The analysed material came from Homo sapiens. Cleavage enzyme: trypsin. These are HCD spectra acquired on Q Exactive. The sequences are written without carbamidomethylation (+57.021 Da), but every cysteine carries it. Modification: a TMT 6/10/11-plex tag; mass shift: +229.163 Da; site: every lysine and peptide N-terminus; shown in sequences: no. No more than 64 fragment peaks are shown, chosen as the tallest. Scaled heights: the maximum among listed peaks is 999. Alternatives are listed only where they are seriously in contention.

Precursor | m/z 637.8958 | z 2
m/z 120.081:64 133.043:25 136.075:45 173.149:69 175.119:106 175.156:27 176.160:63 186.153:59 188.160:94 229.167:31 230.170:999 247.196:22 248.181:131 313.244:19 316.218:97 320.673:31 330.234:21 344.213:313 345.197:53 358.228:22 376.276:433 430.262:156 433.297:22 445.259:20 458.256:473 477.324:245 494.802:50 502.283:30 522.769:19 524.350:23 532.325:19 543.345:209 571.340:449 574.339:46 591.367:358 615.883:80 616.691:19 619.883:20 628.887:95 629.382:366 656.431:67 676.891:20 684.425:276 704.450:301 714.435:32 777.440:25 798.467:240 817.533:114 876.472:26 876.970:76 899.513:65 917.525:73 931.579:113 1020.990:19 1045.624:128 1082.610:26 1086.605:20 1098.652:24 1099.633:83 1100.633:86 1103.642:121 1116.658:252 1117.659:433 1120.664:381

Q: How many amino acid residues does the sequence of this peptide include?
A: 7 residues.

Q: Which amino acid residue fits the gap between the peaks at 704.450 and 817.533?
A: The peaks are 113.083 apart, matching leucine or isoleucine (L/I) with residue mass 113.084.

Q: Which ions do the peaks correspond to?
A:
mz,ion
376.276,y1
477.324,y2
591.367,y3
704.450,y4
817.533,y5
931.579,y6
344.213,b1
458.256,b2
571.340,b3
684.425,b4
798.467,b5
899.513,b6
574.339,y3-17
316.218,a1
430.262,a2
543.345,a3
656.431,a4
628.887,p-18^2+
629.382,p-17^2+
230.170,whole tag

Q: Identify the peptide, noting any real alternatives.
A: NNLLNTK
Match confidence: firm, 99%
Not ruled out: nothing close

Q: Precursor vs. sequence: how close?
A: Calc. m/z 637.8953, error +0.8 ppm.

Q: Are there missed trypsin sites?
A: None.

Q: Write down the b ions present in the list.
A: b1, b2, b3, b4, b5 and b6.